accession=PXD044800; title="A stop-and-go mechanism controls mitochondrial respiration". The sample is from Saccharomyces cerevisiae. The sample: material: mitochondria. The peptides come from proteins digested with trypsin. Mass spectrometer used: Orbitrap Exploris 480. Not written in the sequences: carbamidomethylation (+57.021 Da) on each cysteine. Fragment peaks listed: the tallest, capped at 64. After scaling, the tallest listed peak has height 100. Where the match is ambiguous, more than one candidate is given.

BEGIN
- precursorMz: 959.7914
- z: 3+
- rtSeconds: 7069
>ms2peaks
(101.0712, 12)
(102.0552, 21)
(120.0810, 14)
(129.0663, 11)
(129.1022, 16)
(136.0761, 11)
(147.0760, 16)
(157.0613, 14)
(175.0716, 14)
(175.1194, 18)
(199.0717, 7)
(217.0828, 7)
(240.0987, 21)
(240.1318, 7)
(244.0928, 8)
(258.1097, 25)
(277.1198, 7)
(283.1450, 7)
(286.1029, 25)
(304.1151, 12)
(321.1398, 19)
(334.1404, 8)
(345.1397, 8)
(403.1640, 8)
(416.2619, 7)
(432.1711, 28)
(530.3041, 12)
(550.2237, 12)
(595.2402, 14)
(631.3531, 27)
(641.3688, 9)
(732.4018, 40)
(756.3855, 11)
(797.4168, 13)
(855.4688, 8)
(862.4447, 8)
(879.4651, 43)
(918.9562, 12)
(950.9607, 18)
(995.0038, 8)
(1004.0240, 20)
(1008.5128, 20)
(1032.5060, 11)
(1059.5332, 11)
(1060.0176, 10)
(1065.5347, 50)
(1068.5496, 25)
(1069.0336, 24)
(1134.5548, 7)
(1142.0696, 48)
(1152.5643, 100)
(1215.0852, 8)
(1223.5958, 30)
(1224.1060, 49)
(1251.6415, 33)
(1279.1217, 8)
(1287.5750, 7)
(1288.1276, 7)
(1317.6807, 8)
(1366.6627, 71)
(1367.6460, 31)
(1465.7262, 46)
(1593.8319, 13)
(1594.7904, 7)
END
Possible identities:
1) SSEQYFEGLNEKVDVSGEFTTNQLR (0.99)
Mods: none
Monoisotopic mass: 2876.3464 Da
Error: +2.1 ppm
Backbone bonds with an ion: 19 of 24
Protein match: Protein PET54 (PET54, P10834)
Protein positions: 162-186
Species: Saccharomyces cerevisiae
Matched peaks: imm Q (101.0712) | imm E (102.0552) | imm F (120.0810) | imm Y (136.0761) | a2 (147.0760) | b2-H2O (157.0613) | b2 (175.0716) | y1 (175.1194) | internal SE-H2O (199.0717) | internal SE (217.0828) | internal EQ-H2O (240.0987) | internal NE (244.0928) | internal EQ (258.1097) | internal FE (277.1198) | b3-H2O (286.1029) | b3 (304.1151) | internal FEG (334.1404) | internal SEQ (345.1397) | y3 (416.2619) | b4 (432.1711) | y4 (530.3041) | b5 (595.2402) | y5 (631.3531) | y6 (732.4018) | y14++ (797.4168) | y7-NH3 (862.4447) | y7 (879.4651) | y16++ (918.9562) | y18-H2O++ (995.0038) | y18++ (1004.0240) | y8 (1008.5128) | y19-H2O++ (1059.5332) | y19-NH3++ (1060.0176) | y9 (1065.5347) | y10-H2O (1134.5548) | y20++ (1142.0696) | y10 (1152.5643) | y21-NH3++ (1215.0852) | y21++ (1223.5958) | y21++ 13C (1224.1060) | y11 (1251.6415) | y22-NH3++ (1279.1217) | y12 (1366.6627) | y13 (1465.7262) | y14 (1593.8319)